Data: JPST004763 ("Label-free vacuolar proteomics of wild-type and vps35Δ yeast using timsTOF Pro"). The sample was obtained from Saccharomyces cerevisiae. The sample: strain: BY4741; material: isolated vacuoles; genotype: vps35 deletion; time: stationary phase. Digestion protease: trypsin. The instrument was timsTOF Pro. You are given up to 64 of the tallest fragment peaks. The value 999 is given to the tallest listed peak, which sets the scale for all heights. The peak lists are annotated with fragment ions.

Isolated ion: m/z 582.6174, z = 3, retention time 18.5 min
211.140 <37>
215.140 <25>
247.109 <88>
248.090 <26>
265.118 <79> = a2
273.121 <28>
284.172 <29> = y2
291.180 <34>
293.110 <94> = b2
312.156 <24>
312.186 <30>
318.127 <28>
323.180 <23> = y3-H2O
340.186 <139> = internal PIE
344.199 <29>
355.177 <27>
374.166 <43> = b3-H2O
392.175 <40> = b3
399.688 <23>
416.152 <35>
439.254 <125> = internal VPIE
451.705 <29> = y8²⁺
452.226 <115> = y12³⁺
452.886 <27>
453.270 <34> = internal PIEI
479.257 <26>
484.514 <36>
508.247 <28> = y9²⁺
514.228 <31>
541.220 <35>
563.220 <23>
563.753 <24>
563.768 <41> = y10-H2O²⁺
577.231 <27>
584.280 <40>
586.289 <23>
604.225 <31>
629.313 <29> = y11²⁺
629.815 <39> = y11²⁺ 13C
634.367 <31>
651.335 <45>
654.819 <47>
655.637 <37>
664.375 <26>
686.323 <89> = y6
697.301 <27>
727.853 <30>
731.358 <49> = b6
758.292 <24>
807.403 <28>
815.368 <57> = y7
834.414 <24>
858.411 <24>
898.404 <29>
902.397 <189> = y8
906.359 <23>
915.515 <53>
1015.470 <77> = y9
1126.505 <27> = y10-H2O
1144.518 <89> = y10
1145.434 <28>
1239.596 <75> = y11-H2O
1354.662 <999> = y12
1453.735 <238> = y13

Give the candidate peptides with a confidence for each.
EYVPIEISEDMVGHK (0.99)